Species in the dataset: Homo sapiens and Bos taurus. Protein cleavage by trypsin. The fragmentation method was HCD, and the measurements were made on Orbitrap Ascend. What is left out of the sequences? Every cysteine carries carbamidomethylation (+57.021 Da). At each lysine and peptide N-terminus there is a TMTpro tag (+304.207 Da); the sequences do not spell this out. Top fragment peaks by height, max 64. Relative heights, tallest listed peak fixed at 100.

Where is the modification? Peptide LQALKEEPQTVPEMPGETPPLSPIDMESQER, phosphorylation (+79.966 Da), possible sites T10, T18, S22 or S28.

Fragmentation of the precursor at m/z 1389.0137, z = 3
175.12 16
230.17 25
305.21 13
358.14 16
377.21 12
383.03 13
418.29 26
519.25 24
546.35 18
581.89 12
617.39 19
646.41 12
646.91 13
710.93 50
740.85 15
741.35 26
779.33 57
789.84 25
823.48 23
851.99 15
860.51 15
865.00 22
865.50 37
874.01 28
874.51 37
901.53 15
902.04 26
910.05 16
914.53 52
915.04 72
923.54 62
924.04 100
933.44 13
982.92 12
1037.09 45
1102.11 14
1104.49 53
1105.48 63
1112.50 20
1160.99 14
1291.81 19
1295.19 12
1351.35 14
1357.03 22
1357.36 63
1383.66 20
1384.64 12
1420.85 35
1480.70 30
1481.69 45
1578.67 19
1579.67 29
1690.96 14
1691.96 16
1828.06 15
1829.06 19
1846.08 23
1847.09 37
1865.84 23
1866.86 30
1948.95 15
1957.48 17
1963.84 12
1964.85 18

The assignment to S22 agrees with y13++ at 789.84 and y13 at 1578.67, while the assignment to T18 does not. The ions y4 at 519.25, y6 at 779.33 and y9 at 1104.49 fit S22 and not S28. Localization to S22 is in line with y13++ at 789.84, b10++ at 874.01 and b11++ at 923.54; localization to T10 is not. The site is S22, that is, LQALKEEPQTVPEMPGETPPLS[Phospho]PIDMESQER.

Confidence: 99%
Fragment ions: 175.12 [y1] | 519.25 [y4] | 779.33 [y6] | 1104.49 [y9] | 1578.67 [y13] | 789.84 [y13++] | 418.29 [b1] | 546.35 [b2] | 617.39 [b3] | 581.89 [b5++] | 1291.81 [b6] | 646.41 [b6++] | 1420.85 [b7] | 710.93 [b7++] | 823.48 [b9++] | 874.01 [b10++] | 1846.08 [b11] | 923.54 [b11++] | 1102.11 [b14++] | 1480.70 [y13-H3PO4] | 740.85 [y13-H3PO4++] | 865.00 [b10-H2O++] | 1828.06 [b11-H2O] | 1829.06 [b11-NH3] | 914.53 [b11-H2O++] | 358.14 [internal PEM] | 305.21 [intact tag] | 646.91 [b6++ M+1] | 741.35 [y13-H3PO4++ M+1] | 865.50 [b10-H2O++ M+1] | 874.51 [b10++ M+1] | 915.04 [b11-H2O++ M+1] | 924.04 [b11++ M+1] | 1105.48 [y9 M+1] | 1579.67 [y13 M+1] | 1847.09 [b11 M+1]